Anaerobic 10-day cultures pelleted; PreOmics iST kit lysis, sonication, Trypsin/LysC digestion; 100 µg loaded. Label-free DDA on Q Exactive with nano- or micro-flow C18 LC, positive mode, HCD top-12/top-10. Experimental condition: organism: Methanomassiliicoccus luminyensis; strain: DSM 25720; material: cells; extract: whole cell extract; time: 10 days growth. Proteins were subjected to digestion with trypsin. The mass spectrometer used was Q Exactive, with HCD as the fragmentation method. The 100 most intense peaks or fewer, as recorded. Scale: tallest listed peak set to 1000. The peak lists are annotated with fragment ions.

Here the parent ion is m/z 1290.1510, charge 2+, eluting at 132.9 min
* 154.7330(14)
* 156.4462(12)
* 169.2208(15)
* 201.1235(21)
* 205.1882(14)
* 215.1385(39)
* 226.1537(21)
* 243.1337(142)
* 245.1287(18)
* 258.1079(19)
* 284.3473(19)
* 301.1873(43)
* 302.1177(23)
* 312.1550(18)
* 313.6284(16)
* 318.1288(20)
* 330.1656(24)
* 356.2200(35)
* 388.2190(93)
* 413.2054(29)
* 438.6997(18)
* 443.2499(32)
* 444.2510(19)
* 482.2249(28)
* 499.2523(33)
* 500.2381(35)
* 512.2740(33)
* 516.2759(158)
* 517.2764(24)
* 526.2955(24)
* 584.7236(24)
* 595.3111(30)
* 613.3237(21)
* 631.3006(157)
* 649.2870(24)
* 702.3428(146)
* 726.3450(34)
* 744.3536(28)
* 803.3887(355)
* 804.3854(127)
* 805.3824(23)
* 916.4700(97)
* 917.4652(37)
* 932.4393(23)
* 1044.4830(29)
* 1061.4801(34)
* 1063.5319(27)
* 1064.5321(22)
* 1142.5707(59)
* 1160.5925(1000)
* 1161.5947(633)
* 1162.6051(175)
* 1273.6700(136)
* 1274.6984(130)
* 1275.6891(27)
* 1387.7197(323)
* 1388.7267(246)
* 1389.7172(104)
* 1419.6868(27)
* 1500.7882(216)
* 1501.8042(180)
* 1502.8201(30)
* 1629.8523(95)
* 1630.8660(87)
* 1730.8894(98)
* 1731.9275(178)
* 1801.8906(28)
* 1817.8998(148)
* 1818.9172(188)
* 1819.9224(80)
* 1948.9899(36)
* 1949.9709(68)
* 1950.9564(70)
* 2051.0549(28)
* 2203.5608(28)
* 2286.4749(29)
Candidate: none found
Measured neutral mass: 2578.287 Da